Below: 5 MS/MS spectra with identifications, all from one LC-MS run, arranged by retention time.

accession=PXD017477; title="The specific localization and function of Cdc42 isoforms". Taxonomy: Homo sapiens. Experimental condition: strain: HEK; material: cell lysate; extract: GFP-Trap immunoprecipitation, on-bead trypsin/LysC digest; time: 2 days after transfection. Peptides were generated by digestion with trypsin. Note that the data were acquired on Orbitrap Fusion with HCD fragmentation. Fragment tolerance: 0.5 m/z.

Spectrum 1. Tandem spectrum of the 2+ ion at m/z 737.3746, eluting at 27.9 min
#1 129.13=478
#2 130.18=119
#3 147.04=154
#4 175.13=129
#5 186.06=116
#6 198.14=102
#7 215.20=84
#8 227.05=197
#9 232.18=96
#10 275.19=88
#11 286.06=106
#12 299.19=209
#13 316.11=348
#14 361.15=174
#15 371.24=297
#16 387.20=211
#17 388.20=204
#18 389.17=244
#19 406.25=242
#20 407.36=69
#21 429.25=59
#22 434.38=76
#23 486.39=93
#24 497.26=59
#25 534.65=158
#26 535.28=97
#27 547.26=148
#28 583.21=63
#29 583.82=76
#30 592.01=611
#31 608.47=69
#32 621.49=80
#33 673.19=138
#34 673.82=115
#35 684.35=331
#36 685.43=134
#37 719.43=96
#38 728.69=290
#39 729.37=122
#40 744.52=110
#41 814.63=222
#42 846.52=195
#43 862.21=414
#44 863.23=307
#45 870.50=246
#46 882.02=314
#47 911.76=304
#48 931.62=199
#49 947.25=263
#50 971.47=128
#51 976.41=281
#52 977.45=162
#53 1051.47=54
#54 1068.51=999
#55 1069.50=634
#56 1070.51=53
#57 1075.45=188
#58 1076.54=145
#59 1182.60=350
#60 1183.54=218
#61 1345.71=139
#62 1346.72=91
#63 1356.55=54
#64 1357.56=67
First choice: KYNPTWHCIVGR
Match confidence: fairly confident, 90%
Assigned peaks: y1 = 175.13; y2 = 232.18; y5 = 547.26; y6 = 684.35; y7 = 870.50; y8 = 971.47; y9 = 1068.51; y10 = 1182.60; y10++ = 592.01; y11 = 1345.71; y11++ = 673.82; b3 = 406.25; y2-NH3 = 215.20; y9-NH3 = 1051.47; b2-NH3 = 275.19; b3-NH3 = 389.17; y8++ or b4-NH3 = 486.39; precursor-H2O++ = 728.69; b3 iso1 = 407.36; y6 iso1 = 685.43; y9 iso1 = 1069.50; y10 iso1 = 1183.54; y11 iso1 = 1346.72

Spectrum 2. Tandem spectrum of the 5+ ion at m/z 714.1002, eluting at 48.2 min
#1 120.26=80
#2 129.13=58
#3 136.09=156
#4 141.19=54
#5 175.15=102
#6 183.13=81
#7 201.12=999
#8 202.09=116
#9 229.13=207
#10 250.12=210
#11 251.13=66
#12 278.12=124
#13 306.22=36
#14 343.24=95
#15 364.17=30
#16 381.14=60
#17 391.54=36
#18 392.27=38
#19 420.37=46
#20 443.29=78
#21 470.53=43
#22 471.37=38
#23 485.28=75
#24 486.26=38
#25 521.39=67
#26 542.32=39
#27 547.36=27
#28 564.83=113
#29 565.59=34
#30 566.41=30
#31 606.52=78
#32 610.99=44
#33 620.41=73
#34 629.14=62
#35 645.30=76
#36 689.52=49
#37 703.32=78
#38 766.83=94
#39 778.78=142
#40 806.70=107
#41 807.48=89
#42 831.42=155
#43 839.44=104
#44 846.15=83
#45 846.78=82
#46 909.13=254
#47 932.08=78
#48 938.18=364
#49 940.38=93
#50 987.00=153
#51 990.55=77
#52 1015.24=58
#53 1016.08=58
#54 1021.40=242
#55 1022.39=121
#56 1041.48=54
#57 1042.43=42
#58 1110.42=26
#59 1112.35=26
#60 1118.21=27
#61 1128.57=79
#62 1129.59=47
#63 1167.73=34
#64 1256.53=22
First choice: DLNYCFSGMSDHRYGDGGSTFQSTTGHCVHMR
Match confidence: fairly confident, 90%
Assigned peaks: y1 = 175.15; y2 = 306.22; y3 = 443.29; y4 = 542.32; y5 = 645.30; y7 = 839.44; y7++ = 420.37; y8 = 940.38; y9 = 1041.48; y9++ = 521.39; y10 = 1128.57; y10++ = 564.83; y11 = 1256.53; y21++ = 1167.73; y21+++ = 778.78; y23+++ = 846.15; y25+++ = 909.13; y26+++ = 938.18; y27+++ = 987.00; b2 = 229.13; b3 = 343.24; a2 = 201.12; y28+++ or y19++ = 1021.40; Imm-F = 120.26; Imm-Y = 136.09; y9 iso1 = 1042.43; y10 iso1 = 1129.59

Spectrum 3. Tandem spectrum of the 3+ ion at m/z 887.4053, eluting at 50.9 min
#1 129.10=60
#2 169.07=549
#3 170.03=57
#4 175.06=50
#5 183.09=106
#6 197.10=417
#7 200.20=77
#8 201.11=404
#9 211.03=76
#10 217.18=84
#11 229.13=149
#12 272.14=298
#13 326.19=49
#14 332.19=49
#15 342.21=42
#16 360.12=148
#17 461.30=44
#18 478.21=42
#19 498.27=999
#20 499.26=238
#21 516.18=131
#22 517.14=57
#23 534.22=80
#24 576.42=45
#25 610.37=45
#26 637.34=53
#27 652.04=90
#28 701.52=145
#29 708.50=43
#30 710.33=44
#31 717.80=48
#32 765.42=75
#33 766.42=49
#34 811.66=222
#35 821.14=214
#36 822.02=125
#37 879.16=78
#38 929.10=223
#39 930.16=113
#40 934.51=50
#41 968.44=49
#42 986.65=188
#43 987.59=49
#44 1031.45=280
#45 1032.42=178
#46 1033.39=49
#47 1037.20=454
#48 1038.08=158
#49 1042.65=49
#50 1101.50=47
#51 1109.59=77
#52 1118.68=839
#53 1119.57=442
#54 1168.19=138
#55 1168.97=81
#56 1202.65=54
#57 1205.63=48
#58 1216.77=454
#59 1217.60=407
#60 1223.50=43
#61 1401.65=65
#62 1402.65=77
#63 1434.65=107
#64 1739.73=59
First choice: EVPVYTDSEPRQEVPMCSDPEPR
Match confidence: fairly confident, 90%
Assigned peaks: y1 = 175.06; y2 = 272.14; y4 = 498.27; y8 = 934.51; y9 = 1031.45; y9++ = 516.18; y14++ = 821.14; y16++ = 929.10; y17++ = 986.65; y18++ = 1037.20; y19++ = 1118.68; y20++ = 1168.19; y21++ = 1216.77; y21+++ = 811.66; b2 = 229.13; b3 = 326.19; b11++ = 637.34; b12 = 1401.65; b12++ = 701.52; y17-H2O+++ = 652.04; y19-H2O++ = 1109.59; b2-H2O = 211.03; a2 = 201.11; y4 iso1 = 499.26; y9 iso1 = 1032.42

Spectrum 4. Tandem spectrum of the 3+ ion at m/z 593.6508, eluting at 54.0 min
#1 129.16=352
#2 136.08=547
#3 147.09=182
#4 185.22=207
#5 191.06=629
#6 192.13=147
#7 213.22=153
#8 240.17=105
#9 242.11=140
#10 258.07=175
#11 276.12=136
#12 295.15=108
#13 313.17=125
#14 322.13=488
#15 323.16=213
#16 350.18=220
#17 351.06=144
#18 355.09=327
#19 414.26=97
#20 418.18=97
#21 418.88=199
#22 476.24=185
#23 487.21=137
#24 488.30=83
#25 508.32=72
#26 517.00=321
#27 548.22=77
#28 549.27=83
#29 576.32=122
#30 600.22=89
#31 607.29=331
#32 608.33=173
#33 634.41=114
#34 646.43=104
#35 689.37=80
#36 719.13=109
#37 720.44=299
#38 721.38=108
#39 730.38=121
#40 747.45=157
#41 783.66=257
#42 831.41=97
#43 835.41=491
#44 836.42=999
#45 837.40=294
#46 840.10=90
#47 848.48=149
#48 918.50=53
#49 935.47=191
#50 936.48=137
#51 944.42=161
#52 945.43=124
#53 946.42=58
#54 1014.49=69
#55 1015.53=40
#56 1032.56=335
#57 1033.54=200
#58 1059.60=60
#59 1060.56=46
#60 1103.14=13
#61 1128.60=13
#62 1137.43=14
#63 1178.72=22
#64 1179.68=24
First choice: FKEQLTPSQIMSLEK
Match confidence: confident, 99%
Bond coverage: 8 of 14 | Stretches of unproven order: F1-L5, S12-E14
Assigned peaks: y1 = 147.09; y4 = 476.24; y5 = 607.29; y6 = 720.44; y7 = 848.48; y8 = 935.47; y9 = 1032.56; y9++ = 517.00; b5 = 646.43; b6 = 747.45; b9 = 1059.60; y1-H2O = 129.16; y7-NH3 = 831.41; y8-NH3 = 918.50; y9-H2O = 1014.49; b6-NH3 = 730.38; y2 or b2 = 276.12; y5 iso1 = 608.33; y6 iso1 = 721.38; y8 iso1 = 936.48; y9 iso1 = 1033.54; b9 iso1 = 1060.56

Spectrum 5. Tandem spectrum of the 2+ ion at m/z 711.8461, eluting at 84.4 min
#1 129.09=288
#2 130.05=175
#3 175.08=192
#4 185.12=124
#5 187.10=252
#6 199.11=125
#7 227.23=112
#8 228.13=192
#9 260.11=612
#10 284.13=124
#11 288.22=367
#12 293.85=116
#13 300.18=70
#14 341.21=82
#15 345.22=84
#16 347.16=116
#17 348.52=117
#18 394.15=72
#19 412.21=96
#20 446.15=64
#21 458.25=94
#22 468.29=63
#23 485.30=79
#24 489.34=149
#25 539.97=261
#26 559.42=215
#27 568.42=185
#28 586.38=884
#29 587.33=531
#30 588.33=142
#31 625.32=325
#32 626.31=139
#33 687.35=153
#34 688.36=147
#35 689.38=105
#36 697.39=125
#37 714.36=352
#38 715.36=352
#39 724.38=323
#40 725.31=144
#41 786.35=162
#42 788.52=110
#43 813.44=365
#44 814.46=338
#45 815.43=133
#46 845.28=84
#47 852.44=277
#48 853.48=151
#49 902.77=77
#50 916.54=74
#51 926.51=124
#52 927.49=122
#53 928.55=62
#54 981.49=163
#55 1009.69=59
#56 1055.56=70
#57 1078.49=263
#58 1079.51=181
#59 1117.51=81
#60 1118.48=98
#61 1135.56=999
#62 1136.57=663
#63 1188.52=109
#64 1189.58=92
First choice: TWGPEQVCSFLR
Match confidence: fairly confident, 90%
Assigned peaks: y1 = 175.08; y2 = 288.22; y5 = 625.32; y6 = 724.38; y7 = 852.44; y8 = 981.49; y9 = 1078.49; y9++ = 539.97; y10 = 1135.56; y10++ = 568.42; b3 = 345.22; b10-NH3 = 1118.48; a2 = 260.11; b10-H2O or y10-H2O = 1117.51; y5 iso1 = 626.31; y6 iso1 = 725.31; y7 iso1 = 853.48; y9 iso1 = 1079.51; y10 iso1 = 1136.57